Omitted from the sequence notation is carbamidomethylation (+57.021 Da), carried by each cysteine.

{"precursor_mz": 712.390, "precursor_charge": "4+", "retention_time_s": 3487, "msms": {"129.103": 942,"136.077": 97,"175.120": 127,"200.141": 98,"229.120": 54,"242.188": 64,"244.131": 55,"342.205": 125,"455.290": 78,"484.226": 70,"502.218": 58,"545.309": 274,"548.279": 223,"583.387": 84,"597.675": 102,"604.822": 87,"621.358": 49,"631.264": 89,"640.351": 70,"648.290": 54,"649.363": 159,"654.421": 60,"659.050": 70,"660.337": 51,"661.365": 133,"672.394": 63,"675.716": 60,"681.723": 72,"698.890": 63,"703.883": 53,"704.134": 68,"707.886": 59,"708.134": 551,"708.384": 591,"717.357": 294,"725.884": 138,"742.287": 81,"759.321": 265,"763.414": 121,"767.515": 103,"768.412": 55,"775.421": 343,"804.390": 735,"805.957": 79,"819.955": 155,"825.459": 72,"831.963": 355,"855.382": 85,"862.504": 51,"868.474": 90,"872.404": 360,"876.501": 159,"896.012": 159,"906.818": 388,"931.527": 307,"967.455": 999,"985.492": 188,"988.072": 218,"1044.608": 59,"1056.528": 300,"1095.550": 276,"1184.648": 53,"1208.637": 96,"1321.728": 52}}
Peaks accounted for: 175.120 (y1) | 545.309 (y4) | 660.337 (y5) | 717.357 (y6) | 804.390 (y7) | 967.455 (y8) | 1095.550 (y9) | 548.279 (y9 2+) | 1208.637 (y10) | 604.822 (y10 2+) | 1321.728 (y11) | 661.365 (y11 2+) | 725.884 (y12 2+) | 775.421 (y13 2+) | 831.963 (y14 2+) | 896.012 (y15 2+) | 597.675 (y15 3+) | 931.527 (y16 2+) | 621.358 (y16 3+) | 988.072 (y17 2+) | 659.050 (y17 3+) | 1044.608 (y18 2+) | 825.459 (y21 3+) | 868.474 (y22 3+) | 906.818 (y23 3+) | 244.131 (b2) | 502.218 (b4) | 631.264 (b5) | 759.321 (b6) | 872.404 (b7) | 985.492 (b8) | 1056.528 (b9) | 649.363 (b11 2+) | 698.890 (b12 2+) | 763.414 (b13 2+) | 819.955 (b14 2+) | 876.501 (b15 2+) | 681.723 (b17 3+) | 742.287 (b6-NH3) | 855.382 (b7-NH3) | 640.351 (b11-H2O 2+) | 707.886 (prec-H2O 4+) | 708.134 (prec-NH3 4+) | 200.141 (internal-AK) | 229.120 (internal-VE) | 242.188 (internal-KI) | 342.205 (internal-IVE) | 455.290 (internal-IVEL) | 136.077 (Imm-Y) | 708.384 (prec-NH3 4+ M+1)
Likeliest peptide: KDEEEQILAKIVELLKYSGDQLER - 99%
Formula: C125H208N32O43; Cleavages seen: 21 of 23; Order not fixed by the main ion series: Q21-E23

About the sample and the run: Taxon: Homo sapiens. Enzyme used for proteolysis: trypsin. Ion dissociation was performed by HCD.